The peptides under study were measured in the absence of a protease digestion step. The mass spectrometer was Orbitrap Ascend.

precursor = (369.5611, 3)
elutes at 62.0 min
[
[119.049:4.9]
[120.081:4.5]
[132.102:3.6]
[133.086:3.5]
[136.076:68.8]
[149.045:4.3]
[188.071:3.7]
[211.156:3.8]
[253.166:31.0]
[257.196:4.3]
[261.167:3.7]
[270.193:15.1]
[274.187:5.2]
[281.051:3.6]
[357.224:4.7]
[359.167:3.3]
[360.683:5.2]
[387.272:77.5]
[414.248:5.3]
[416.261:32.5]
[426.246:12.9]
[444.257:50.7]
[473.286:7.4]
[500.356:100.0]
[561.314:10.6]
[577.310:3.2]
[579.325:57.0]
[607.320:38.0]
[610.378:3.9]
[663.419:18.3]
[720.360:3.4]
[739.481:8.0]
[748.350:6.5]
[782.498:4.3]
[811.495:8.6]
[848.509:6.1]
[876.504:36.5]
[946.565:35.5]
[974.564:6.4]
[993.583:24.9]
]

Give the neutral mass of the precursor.
Neutral mass = 3 × (m/z − 1.00728) = 1105.661 Da.

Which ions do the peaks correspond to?
132.102: y1, 136.076: imm. Y, 253.166: b2-NH3, 270.193: b2, 357.224: b3, 387.272: y3, 416.261: a4, 426.246: b4-H2O, 444.257: b4, 500.356: y4, 579.325: a5, 607.320: b5, 663.419: y5, 848.509: a7, 876.504: b7, 993.583: y8

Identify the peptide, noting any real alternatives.
#1 IRSSYIRVL (confidence 99%)